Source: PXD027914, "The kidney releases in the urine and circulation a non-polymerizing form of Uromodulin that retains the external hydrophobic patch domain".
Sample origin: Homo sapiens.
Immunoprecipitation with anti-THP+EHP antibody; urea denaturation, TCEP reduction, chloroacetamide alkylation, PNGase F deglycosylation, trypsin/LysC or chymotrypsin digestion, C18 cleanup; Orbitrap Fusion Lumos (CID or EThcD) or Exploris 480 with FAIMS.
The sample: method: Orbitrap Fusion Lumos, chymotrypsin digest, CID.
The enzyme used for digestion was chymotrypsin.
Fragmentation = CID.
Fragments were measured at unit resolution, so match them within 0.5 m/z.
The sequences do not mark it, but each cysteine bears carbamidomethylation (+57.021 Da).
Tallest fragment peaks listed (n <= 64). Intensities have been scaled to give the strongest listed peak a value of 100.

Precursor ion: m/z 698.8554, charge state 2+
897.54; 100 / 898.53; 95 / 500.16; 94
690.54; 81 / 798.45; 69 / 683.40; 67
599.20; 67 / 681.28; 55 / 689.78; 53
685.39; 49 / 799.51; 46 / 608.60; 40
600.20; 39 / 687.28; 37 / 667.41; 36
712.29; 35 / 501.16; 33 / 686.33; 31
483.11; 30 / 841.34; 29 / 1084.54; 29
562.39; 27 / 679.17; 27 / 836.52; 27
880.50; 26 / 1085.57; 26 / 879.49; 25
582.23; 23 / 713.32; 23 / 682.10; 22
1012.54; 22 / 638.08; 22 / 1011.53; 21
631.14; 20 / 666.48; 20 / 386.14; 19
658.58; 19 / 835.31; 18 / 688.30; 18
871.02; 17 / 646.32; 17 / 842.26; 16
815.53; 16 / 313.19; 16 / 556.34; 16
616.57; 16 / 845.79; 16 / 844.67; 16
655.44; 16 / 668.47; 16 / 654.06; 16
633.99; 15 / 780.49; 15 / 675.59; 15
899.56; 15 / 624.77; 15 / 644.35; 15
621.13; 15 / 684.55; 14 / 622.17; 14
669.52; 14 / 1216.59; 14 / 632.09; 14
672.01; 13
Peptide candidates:
  ILSLEELVNGM(ox)Y (confidence 0.90)
Elemental formula: C62H101N13O21S
Calculated mass: 1395.6956 Da
Matched intensity: 39%
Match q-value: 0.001
Source protein: Glypican-3 (GPC3, P51654)
Protein positions: 300-311
Precursor neutral mass: 1395.696 Da
Order taken from the database: I1-E5, G10-Y12
Ion assignments: b8 = 897.54, y4 = 500.16, b7 = 798.45, y5 = 599.20, p-H2O 2+ = 689.78, b6 = 685.39, b7 iso1 = 799.51, y6 = 712.29, y4 iso1 = 501.16, y4-NH3 = 483.11, y7 = 841.34, b8-H2O = 879.49, y5-NH3 = 582.23, b9 = 1011.53, y3 = 386.14, y7 iso1 = 842.26, b5 = 556.34, b7-H2O = 780.49